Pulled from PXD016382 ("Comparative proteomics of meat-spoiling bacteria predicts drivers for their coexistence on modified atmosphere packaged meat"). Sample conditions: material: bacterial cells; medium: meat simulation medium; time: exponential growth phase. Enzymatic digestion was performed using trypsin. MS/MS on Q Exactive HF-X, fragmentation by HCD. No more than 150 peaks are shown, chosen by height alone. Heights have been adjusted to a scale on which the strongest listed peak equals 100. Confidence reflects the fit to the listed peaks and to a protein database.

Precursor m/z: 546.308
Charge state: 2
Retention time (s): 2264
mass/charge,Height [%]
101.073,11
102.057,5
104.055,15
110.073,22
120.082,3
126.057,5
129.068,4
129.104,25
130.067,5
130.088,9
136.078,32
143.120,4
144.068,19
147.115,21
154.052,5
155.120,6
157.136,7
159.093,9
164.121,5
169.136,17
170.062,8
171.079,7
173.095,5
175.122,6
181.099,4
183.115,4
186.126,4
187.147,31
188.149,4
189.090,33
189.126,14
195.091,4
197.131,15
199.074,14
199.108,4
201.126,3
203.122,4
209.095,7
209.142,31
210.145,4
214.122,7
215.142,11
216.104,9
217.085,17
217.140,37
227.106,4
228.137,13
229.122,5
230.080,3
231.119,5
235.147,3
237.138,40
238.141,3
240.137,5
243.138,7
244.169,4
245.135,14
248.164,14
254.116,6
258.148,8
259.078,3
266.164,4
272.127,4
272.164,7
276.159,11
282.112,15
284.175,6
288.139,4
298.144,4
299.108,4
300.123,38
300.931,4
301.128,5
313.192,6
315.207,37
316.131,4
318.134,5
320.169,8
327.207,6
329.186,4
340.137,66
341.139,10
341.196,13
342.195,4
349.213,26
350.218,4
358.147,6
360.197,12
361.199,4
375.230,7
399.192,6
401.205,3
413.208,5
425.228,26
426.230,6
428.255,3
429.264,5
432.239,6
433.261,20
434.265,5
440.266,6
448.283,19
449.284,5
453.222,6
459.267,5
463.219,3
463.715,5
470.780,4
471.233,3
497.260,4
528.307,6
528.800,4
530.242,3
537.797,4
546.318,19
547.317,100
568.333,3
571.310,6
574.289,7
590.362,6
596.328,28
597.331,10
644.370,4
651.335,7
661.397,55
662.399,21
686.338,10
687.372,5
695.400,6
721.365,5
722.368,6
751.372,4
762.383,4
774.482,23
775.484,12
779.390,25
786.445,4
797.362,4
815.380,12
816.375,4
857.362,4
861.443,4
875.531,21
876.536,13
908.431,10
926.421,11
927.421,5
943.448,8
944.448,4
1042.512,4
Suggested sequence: DTTINVVTTK
Reliability: almost certain
Monoisotopic mass: 1090.5870 Da | Intensity explained: 26% | Protein's organism: Carnobacterium maltaromaticum | Observed mass: 1090.601 Da | Stretches of unproven order: D1-T2, N5-V6
Fragment ions:
y1-H2O: 129.104
y1-NH3: 130.088
y1: 147.115
a2: 189.090
b2-H2O: 199.074
b2: 217.085
y2: 248.164
b3-H2O: 300.123
b3-H2O isotope: 301.128
int. NVV: 313.192
b3: 318.134
int. INV: 327.207
int. TIN: 329.186
y3: 349.213
y3 isotope: 350.218
b4-H2O: 413.208
int. TINV: 428.255
y8-H2O++: 429.264
y4: 448.283
y4 isotope: 449.284
prec-NH3++: 537.797
y6-NH3: 644.370
y6: 661.397
y6 isotope: 662.399
y7: 774.482
y7 isotope: 775.484
y8: 875.531
y8 isotope: 876.536
Another precursor seems to contribute: HVPVYVQEDMVGHK (3+), giving b2 237.138, y2 284.175, y3 341.196, b4 433.261, y4 440.266, y5 571.310, b5 596.328, y6 686.338, b6 695.400, y7 815.380, y8 943.448, y9 1042.512